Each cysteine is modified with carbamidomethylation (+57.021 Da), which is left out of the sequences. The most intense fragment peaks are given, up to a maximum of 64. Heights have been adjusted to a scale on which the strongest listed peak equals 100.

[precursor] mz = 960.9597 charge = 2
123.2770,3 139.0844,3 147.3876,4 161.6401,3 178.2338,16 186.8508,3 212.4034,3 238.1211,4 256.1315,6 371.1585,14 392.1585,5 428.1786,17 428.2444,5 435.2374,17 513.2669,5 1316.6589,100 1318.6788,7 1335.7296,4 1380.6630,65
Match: GPTGDIPNNATTM[Oxidation]TVPYR - 60%
Fragment annotation: 238.1211 (b3-H2O) | 256.1315 (b3) | 371.1585 (PTGD internal) | 428.1786 (b5) | 435.2374 (y3) | 1316.6589 (y12-CH4SO) | 1380.6630 (y12)

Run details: Species in the dataset: Spodoptera frugiperda and Trichoplusia ni. Experimental condition: strain: High Five; material: cells; extract: tryptic peptides, high pH reversed-phase prefractionated; method: MaxQuant Andromeda peak list, HCD FTMS. Protein digestion was performed with trypsin. These are deconvoluted peaks, so an ion of higher charge, the precursor included, can appear at its 1+ m/z.